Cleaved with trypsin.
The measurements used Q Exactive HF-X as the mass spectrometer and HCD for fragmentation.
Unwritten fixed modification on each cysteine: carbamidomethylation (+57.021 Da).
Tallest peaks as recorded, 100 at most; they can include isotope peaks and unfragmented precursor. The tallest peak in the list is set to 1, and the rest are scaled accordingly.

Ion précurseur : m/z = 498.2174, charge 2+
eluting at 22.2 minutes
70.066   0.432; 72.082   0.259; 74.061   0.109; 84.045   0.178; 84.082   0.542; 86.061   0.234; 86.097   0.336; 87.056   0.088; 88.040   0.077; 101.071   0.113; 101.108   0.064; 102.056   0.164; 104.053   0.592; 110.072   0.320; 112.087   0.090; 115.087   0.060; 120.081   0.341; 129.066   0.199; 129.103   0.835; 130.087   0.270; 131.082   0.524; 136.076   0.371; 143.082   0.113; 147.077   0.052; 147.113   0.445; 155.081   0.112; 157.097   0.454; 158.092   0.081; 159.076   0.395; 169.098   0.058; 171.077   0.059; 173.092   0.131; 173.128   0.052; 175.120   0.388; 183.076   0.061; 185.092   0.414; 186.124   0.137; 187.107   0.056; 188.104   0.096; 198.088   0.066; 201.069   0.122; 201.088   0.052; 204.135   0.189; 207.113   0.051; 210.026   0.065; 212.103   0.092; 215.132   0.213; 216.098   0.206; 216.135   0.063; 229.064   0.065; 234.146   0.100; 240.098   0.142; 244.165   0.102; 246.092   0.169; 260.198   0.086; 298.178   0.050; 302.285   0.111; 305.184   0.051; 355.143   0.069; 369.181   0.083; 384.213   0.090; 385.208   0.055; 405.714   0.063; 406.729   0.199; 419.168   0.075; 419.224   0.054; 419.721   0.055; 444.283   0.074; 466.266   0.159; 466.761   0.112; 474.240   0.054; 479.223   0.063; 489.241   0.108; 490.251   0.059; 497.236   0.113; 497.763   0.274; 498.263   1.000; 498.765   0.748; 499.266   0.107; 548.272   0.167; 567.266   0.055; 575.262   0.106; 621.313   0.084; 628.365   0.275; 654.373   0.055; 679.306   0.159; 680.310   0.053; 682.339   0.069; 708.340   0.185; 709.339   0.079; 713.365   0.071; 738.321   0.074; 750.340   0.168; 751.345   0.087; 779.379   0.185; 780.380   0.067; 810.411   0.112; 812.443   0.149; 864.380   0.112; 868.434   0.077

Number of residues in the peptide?
9 residues long.

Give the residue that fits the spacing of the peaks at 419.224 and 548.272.
The match is glutamate (E): gap 129.048, residue mass 129.043.

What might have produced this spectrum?
MNAMENASK [very strong]

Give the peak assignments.
84.045 = imm E-H2O, 84.082 = imm K-NH3, 87.056 = imm N, 101.108 = imm K, 102.056 = imm E, 104.053 = imm M, 129.103 = y1-H2O, 130.087 = y1-NH3, 147.113 = y1, 216.135 = y2-H2O, 229.064 = b2-NH3, 234.146 = y2, 246.092 = b2, 305.184 = y3, 419.224 = y4, 548.272 = y5, 679.306 = y6, 680.310 = y6 13C, 750.340 = y7, 751.345 = y7 13C, 864.380 = y8